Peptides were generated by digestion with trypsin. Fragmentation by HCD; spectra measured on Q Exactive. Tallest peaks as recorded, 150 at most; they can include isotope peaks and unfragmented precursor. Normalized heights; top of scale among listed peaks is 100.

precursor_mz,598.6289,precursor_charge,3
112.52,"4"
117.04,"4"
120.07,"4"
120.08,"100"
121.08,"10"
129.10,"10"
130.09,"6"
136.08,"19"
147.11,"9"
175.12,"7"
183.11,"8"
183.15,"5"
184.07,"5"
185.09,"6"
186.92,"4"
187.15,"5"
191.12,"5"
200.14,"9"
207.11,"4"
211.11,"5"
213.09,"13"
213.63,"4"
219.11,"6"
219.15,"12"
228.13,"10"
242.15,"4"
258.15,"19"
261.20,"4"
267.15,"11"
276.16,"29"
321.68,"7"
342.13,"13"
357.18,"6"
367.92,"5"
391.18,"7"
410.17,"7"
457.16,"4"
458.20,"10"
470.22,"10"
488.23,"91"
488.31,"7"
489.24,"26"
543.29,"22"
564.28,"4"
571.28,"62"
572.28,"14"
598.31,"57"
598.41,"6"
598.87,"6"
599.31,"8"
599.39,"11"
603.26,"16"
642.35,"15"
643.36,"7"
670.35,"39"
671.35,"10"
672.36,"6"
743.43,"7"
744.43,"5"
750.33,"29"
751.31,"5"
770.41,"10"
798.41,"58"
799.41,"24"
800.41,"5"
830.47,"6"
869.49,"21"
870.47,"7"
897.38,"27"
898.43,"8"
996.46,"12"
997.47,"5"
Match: DREGIVQVFFDPDEK
Estimated probability: 99%
Competing matches: none in contention
Modifications: none | Formula: C80H120N20O27 | Intensity explained: 68% | Cleavages seen: 10 of 14 | Measured neutral mass: 1792.865 Da | Order taken from the database: D1-G4, V8-F9
Marked peaks: 120.08 -> immonium F | 121.08 -> immonium F iso1 | 129.10 -> y1-H2O | 130.09 -> y1-NH3 | 147.11 -> y1 | 185.09 -> internal-DP-CO | 200.14 -> internal-VQ-CO | 213.09 -> internal-DP | 228.13 -> internal-VQ | 258.15 -> y2-H2O | 276.16 -> y2 | 342.13 -> internal-PDE | 391.18 -> y3 | 410.17 -> internal-FFD | 458.20 -> b4 | 470.22 -> y4-H2O | 488.23 -> y4 | 489.24 -> y4 iso1 | 543.29 -> a5 | 571.28 -> b5 | 572.28 -> b5 iso1 | 603.26 -> y5 | 642.35 -> a6 | 643.36 -> a6 iso1 | 670.35 -> b6 | 671.35 -> b6 iso1 | 672.36 -> b6 iso2 | 750.33 -> y6 | 770.41 -> a7 | 798.41 -> b7 | 799.41 -> b7 iso1 | 800.41 -> b7 iso2 | 996.46 -> y8